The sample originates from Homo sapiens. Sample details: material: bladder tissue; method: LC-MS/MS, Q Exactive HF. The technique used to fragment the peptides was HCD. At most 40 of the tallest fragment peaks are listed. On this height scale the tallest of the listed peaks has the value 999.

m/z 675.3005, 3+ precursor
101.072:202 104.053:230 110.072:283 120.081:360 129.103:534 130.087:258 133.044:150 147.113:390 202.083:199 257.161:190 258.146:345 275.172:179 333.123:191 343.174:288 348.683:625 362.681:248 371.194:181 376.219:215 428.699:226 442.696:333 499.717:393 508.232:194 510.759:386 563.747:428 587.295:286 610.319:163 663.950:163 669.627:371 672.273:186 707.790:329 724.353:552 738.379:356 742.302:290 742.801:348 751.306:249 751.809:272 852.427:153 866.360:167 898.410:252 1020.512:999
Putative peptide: GERPFHC(+57.02)NQC(+57.02)GASFTQK
Reliability: firm, 99%
PTMs: carbamidomethylation on C7 and carbamidomethylation on C10
Monoisotopic mass: 2022.8789 Da
Error: +0.4 ppm
Explained intensity: 69%
Residues the ladder does not order: G1-R3, P4-F5
Peak annotations:
101.072 202 imm(Q)
104.053 230 unassigned
110.072 283 imm(H)
120.081 360 imm(F)
129.103 534 y1-H2O
130.087 258 y1-NH3
133.044 150 imm(C(cam))
147.113 390 y1
202.083 199 unassigned
257.161 190 y2-H2O
258.146 345 y2-NH3
275.172 179 y2
333.123 191 unassigned
343.174 288 b3
348.683 625 unassigned
362.681 248 b6^2
371.194 181 unassigned
376.219 215 y3
428.699 226 unassigned
442.696 333 b7^2
499.717 393 b8^2
508.232 194 unassigned
510.759 386 unassigned
563.747 428 b9^2
587.295 286 b5
610.319 163 y5
663.950 163 unassigned
669.627 371 precursor-NH3^3
672.273 186 b11^2
707.790 329 b12^2
724.353 552 b6
738.379 356 y7
742.302 290 b13-H2O^2
742.801 348 b13-NH3^2
751.306 249 b13^2
751.809 272 b13^2+i
852.427 153 unassigned
866.360 167 unassigned
898.410 252 y8
1020.512 999 unassigned